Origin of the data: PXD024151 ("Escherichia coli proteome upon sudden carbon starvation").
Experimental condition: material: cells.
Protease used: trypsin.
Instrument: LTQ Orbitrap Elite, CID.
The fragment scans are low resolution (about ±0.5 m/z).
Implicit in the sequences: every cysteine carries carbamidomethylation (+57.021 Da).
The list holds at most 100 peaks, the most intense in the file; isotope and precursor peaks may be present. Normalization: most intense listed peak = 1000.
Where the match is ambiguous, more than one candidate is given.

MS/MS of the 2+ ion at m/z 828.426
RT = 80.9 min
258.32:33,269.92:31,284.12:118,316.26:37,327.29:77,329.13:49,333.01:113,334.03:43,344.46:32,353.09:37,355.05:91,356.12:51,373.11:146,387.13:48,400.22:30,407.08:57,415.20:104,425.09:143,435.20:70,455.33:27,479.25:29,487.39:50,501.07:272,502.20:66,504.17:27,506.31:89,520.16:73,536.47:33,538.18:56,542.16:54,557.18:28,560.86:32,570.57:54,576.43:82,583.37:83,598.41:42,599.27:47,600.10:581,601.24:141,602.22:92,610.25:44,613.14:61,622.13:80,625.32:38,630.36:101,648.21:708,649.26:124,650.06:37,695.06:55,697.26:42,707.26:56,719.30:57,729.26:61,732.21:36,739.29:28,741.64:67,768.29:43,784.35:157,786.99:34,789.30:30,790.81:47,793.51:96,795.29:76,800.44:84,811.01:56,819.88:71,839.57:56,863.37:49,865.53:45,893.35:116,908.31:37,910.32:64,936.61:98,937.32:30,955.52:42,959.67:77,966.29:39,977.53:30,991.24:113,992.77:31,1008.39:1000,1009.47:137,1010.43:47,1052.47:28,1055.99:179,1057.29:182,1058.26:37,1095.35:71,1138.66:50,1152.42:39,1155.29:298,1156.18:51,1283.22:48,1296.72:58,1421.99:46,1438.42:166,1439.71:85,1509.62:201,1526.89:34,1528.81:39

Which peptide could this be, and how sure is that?
RTDLNPPVDFPADAK, 99%

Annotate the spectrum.
y3 333.01 | b3-H2O 355.05 | b3 373.11 | y4-NH3 387.13 | y5 501.07 | y5 13C 502.20 | b5 600.10 | b5 13C 601.24 | y6 648.21 | y6 13C 649.26 | b6 697.26 | b8 893.35 | b9 1008.39 | b9 13C 1009.47 | y11-H2O 1152.42 | b13 1438.42 | b14 1509.62

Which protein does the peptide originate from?
UDP-3-O-acyl-N-acetylglucosamine deacetylase (lpxC, P0A727), residues 41 to 55.

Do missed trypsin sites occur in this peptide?
Number missed: 1, directly after R1.

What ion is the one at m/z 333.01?
The annotation at m/z 333.01 is y3, which stands for the last 3 residues (DAK), charge 1+.